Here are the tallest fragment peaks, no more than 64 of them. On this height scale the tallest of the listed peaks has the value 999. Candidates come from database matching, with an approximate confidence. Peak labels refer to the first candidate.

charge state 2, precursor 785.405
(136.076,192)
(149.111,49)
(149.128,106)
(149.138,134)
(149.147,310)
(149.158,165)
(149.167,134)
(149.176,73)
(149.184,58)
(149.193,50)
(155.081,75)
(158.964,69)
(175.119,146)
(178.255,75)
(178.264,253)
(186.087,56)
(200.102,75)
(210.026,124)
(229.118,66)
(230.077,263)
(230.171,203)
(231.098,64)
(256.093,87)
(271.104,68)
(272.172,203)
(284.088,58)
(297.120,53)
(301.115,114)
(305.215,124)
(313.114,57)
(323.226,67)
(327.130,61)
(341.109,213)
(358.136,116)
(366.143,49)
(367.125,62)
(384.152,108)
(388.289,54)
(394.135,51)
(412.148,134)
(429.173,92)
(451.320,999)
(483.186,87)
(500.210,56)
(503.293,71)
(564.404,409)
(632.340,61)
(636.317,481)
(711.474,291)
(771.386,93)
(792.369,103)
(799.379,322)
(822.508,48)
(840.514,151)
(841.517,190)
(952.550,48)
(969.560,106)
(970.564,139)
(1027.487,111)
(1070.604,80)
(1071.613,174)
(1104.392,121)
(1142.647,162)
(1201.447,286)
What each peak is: y_1 = 451.320 | y_2 = 564.404 | y_3 = 711.474 | b_2 = 230.077 | b_4-NH3 = 341.109 | y_4 = 840.514 | b_5-NH3 = 412.148 | intact tag = 305.215 | b_4 = 358.136 | b_3 = 301.115 | y_5 = 969.560 | b_5 = 429.173 | b_6-NH3 = 483.186 | y_6 = 1070.604 | internal-AGA = 200.102 | b_3-NH3 = 284.088 | b_6 = 500.210 | y_4-H2O = 822.508
Best hit: DNAGAATEEFIK(tmtpro)
Confidence: firm, 99%
Formula: C62[13C]7H109N15[15N]2O24
Monoisotopic mass: 1568.8007 Da
Species: Mus musculus
Observed mass: 1568.795 Da

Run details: Species: Mus musculus. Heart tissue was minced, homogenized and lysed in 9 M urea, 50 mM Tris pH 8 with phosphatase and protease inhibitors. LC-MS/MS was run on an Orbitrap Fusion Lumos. Experimental condition: material: heart. The protease used was trypsin. Tandem mass spectra were obtained on Orbitrap Fusion Lumos by means of HCD fragmentation.